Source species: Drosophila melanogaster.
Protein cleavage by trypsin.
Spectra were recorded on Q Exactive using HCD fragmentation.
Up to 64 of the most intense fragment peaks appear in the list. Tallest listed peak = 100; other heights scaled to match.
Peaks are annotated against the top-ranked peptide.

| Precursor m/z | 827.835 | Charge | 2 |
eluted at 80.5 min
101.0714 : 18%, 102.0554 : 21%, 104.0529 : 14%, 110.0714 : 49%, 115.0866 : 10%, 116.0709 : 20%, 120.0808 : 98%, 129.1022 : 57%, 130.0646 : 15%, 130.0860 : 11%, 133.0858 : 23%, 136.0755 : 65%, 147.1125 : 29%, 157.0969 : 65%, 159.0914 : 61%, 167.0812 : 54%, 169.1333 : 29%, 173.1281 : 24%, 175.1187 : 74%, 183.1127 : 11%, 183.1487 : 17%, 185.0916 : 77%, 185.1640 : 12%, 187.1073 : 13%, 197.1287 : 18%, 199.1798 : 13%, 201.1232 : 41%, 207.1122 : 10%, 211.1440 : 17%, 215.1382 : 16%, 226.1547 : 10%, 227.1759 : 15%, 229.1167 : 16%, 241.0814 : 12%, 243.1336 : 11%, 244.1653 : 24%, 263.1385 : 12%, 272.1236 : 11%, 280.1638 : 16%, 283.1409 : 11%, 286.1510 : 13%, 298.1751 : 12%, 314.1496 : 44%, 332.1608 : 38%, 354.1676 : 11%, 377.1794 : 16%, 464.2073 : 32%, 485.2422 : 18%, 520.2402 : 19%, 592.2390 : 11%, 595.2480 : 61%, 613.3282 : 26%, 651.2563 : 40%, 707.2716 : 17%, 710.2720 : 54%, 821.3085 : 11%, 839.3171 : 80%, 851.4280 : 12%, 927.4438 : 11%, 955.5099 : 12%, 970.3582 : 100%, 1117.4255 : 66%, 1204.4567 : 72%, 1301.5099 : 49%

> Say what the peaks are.
Q immonium = 101.0714 | E immonium = 102.0554 | M immonium = 104.0529 | F immonium = 120.0808 | int(PS-CO) = 157.0969 | int(PS-H2O) = 167.0812 | y1+ = 175.1187 | int(IP-CO) = 183.1487 | int(PS) = 185.0916 | int(IP) = 211.1440 | int(EI-CO) = 215.1382 | b2+ = 241.0814 | int(EI) = 243.1336 | int(IPS-H2O) = 280.1638 | int(IPS) = 298.1751 | int(PSF-H2O) = 314.1496 | int(PSF) = 332.1608 | b3+ = 354.1676 | y3+ = 377.1794 | y4+ = 464.2073 | b5-H2O+ = 520.2402 | int(PSFME) = 592.2390 | y5+ = 595.2480 | y11++ = 651.2563 | int(PSFMED) = 707.2716 | y6+ = 710.2720 | y7-H2O+ = 821.3085 | y7+ = 839.3171 | y8+ = 970.3582 | y9+ = 1117.4255 | y10+ = 1204.4567 | y11+ = 1301.5099

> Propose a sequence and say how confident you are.
(-17.03)-QEIPSFMEDMSSDR (prob. 0.90)